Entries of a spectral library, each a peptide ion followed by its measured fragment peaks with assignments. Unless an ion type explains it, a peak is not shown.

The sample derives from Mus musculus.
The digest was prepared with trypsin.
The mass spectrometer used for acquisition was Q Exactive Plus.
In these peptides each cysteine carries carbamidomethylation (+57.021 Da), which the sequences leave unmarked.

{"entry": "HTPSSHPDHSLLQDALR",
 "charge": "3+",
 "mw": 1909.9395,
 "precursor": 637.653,
 "peaks": [[157.133, 58, "internal-AL-28"], [158.092, 45, "y1-17"], [173.129, 55, "internal-SL-28"], [175.119, 396, "y1"], [183.113, 96, "internal-SL-18"], [185.128, 40, "internal-AL"], [201.123, 95, "internal-SL"], [211.120, 239, "a2"], [212.103, 32, "b4^2"], [221.103, 39, "b2-18"], [225.099, 38, "internal-SH"], [239.114, 1000, "b2"], [244.093, 33, "internal-QD"], [288.203, 96, "y2"], [340.123, 48, "internal-DHS"], [350.145, 49, "internal-HPD"], [359.239, 370, "y3"], [409.181, 240, "internal-PSSH"], [421.186, 49, "b8-18^2"], [474.268, 44, "y4"], [492.219, 103, "b5-18"], [526.798, 51, "y9^2"], [533.230, 40, "b10-18^2"], [602.323, 153, "y5"], [619.296, 163, "a6"], [621.263, 58, "internal-PSSHPD"], [629.274, 201, "b6-18"], [631.652, 49, "prec-18^3"], [632.835, 56, "y11^2"], [647.295, 50, "b6"], [692.354, 52, "y12-18^2"], [701.356, 45, "y12^2"], [715.410, 267, "y6"], [827.914, 107, "y15-18^2"], [836.924, 372, "y15^2"], [841.369, 113, "b8-18"], [887.445, 51, "y16^2"], [915.517, 372, "y8"], [1052.582, 309, "y9"], [1167.624, 107, "y10"], [1264.661, 676, "y11"]]}
Chance of being right: 99%

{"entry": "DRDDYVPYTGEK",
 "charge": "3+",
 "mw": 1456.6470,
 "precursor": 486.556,
 "peaks": [[102.055, 270, "imm(E)"], [112.087, 132, "imm(R-17)"], [129.102, 1000, "y1-18"], [130.086, 345, "y1-17"], [136.076, 499, "imm(Y)"], [147.113, 557, "y1"], [258.145, 134, "y2-18"], [333.177, 104, "y3"], [347.674, 152, "y6^2"], [387.166, 286, "b3"], [434.223, 310, "y4"], [502.188, 746, "b4"], [597.287, 438, "y5"], [665.251, 952, "b5"], [694.341, 794, "y6"], [736.327, 125, "a6"], [764.319, 114, "b6"]]}
Chance of being right: 99%

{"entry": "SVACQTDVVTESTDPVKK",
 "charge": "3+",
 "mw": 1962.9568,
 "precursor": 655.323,
 "peaks": [[143.117, 28, "internal-VA-28"], [147.113, 138, "y1"], [159.113, 1000, "a2"], [171.112, 21, "internal-VA"], [183.113, 23, "internal-VT-18"], [185.092, 45, "internal-DP-28"], [187.108, 322, "b2"], [201.123, 109, "internal-VT"], [204.080, 53, "internal-AC-28"], [212.103, 123, "internal-QT-18"], [213.086, 22, "internal-DP"], [217.081, 22, "internal-TD"], [230.113, 29, "internal-QT"], [232.075, 129, "internal-AC"], [240.134, 25, "b3-18"], [258.145, 83, "b3"], [275.207, 89, "y2"], [289.096, 80, "internal-CQ"], [312.154, 27, "internal-DPV"], [316.150, 65, "internal-TDV"], [325.223, 59, "internal-PVK"], [360.135, 55, "internal-ACQ"], [471.329, 378, "y4"], [505.171, 58, "internal-CQTD"], [687.401, 47, "y6"], [762.313, 47, "b7"], [765.385, 44, "y14-17^2"], [774.440, 198, "y7"], [889.432, 67, "y16^2"], [903.478, 141, "y8"], [1004.525, 412, "y9"], [1103.593, 240, "y10"], [1202.671, 74, "y11"], [1317.688, 70, "y12"], [1418.736, 110, "y13"]]}
Chance of being right: 99%